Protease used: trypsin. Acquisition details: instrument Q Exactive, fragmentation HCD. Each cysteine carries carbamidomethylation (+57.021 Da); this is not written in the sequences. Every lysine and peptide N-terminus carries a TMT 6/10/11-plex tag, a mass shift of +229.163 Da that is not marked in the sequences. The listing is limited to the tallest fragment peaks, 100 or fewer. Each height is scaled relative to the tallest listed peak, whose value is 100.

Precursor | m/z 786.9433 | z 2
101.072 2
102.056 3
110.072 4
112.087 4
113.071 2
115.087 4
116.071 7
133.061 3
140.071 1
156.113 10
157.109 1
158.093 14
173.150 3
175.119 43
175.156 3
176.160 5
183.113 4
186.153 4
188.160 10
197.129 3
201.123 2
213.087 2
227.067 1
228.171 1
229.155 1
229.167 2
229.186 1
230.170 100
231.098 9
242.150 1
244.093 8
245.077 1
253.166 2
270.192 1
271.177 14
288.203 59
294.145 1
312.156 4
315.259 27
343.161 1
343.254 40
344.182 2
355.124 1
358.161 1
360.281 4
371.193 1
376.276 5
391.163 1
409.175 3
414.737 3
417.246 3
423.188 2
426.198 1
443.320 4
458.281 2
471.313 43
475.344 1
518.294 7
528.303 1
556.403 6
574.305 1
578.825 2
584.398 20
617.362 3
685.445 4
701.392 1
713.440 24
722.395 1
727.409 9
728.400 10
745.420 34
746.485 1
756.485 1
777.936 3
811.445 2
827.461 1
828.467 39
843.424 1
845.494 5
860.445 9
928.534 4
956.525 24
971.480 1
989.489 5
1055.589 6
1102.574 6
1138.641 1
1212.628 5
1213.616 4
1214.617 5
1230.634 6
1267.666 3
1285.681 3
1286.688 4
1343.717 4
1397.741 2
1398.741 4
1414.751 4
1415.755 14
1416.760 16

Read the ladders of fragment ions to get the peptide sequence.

The precursor appears at m/z 786.9433 with charge 2+; its neutral mass is 1571.872 Da.

Start at 19.018 (water plus a proton) and follow the y series from the C-terminus:
y1 175.119: +156.101 = R
y2 288.203: +113.084 = L/I
y3 417.246: +129.043 = E
y4 518.294: +101.048 = T
y5 617.362: +99.068 = V
y6 745.420: +128.058 = Q
y7 860.445: +115.025 = D
y8 989.489: +129.044 = E
y9 1102.574: +113.085 = L/I
y10 1230.634: +128.060 = Q
What is left from the last y ion to MH+: 342.25 = L/I with the terminal +229.16

b ions in order from the N-terminus, measured from a proton (1.007):
b1 343.254: +342.247 = L/I with the terminal +229.16
b2 471.313: +128.059 = Q
b3 584.398: +113.085 = L/I
b4 713.440: +129.042 = E
b5 828.467: +115.027 = D
b6 956.525: +128.058 = Q
b7 1055.589: +99.064 = V
b9 1285.681: +230.092 = a gap consistent with E + T, or M + V
Last b -> MH+ - H2O (whole peptide): 269.19 = a gap consistent with L/I + R

The matched peptide is LQLEDQVTELR, calculated mass 1571.872 Da. Telling L from I takes more than these masses.

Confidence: very strong
Ion assignments: imm Q 101.072, imm E 102.056, imm R-17 112.087, y1-18 157.109, y1-17 158.093, y1 175.119, int VT-18 183.113, int VT 201.123, int TE-18 213.087, int ED-18 227.067, whole tag 230.170, int TE 231.098, int QL 242.150, int DQ 244.093, int ED 245.077, y2-18 270.192, y2-17 271.177, y2 288.203, a1 315.259, int DQV 343.161, b1 343.254, int TEL 344.182, int LED 358.161, int QLE 371.193, y3 417.246, a2 443.320, b2 471.313, y4 518.294, a3 556.403, b3 584.398, y5 617.362, a4 685.445, b4 713.440, y6-18 727.409, y6-17 728.400, y6 745.420, parent-18^2 777.936, b5-17 811.445, b5 828.467, y7-17 843.424, y7 860.445, a6 928.534, b6 956.525, y8-18 971.480, y8 989.489, b7 1055.589, y9 1102.574, b8-18 1138.641, y10-18 1212.628, y10-17 1213.616, y10-17 iso1 1214.617, y10 1230.634, b9-18 1267.666, b9 1285.681, b9 iso1 1286.688